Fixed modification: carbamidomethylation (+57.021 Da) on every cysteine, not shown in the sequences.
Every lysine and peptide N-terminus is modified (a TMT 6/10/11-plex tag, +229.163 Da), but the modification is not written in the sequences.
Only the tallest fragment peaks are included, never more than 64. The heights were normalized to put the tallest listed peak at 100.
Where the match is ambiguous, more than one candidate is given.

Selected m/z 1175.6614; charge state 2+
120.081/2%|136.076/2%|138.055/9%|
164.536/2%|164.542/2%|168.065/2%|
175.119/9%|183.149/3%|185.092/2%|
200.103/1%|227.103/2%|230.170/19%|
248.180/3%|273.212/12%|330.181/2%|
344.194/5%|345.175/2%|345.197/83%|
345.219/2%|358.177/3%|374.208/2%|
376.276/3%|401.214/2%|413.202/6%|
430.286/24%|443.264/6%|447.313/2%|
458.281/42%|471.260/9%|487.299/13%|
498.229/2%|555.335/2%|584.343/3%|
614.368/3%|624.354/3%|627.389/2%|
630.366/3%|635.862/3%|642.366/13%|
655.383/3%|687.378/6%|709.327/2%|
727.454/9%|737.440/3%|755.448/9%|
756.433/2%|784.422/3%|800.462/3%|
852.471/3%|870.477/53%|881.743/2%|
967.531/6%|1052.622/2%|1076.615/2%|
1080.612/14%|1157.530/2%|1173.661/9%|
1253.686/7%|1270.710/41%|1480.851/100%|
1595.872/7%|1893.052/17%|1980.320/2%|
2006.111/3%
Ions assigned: Imm-Y = 136.076, y1+ = 175.119, internal-PS = 185.092, internal-AQ = 200.103, cleaved tag = 230.170, b1+ = 345.197, internal-PPY = 358.177, internal-PYI = 374.208, internal-PSLD = 413.202, a2+ = 430.286, b2+ = 458.281, internal-LPPY = 471.260, y4+ = 487.299, b3+ = 555.335, internal-PPYIL = 584.343, a4+ = 614.368, b4-H2O+ = 624.354, y11++ = 635.862, b4+ = 642.366, internal-PPYILA = 655.383, y6+ = 687.378, a5+ = 727.454, b5-H2O+ = 737.440, b5+ = 755.448, y7+ = 800.462, b6-H2O+ = 852.471, b6+ = 870.477, b7+ = 967.531, a8+ = 1052.622, y9+ = 1076.615, b8+ = 1080.612, y10+ = 1173.661, y11-NH3+ = 1253.686, y11+ = 1270.710, y13+ = 1480.851, y14+ = 1595.872, y17+ = 1893.052, y18+ = 2006.111
Peptide matches: {"DLPSLDPLPPYILAEAQLR": "almost certain"}
Modified residues: only the fixed ones | Calculated mass: 2349.3147 Da | Protein's organism: Homo sapiens | Residues the ladder does not order: Y11-I12, A14-E15, A16-L18

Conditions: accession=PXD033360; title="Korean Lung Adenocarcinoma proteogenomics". Organism of origin: Homo sapiens. Cryo-pulverized tissue lysed in 8 M urea, reduced, alkylated, LysC/trypsin digested, TMT 10-plex labelled, high-pH reversed-phase fractionated (24 fractions), nanoLC C18 50 cm, 180 min gradient, Q Exactive DDA HCD. Conditions of this sample: material: lung tissue; clinical group: never-smoker lung adenocarcinoma without EGFR or ALK alteration; extract: tryptic peptides, high-pH reversed-phase fraction, global proteome; fraction: 20. Protease for the digest: trypsin. Mass spectrometer: Q Exactive. Fragmentation method: HCD.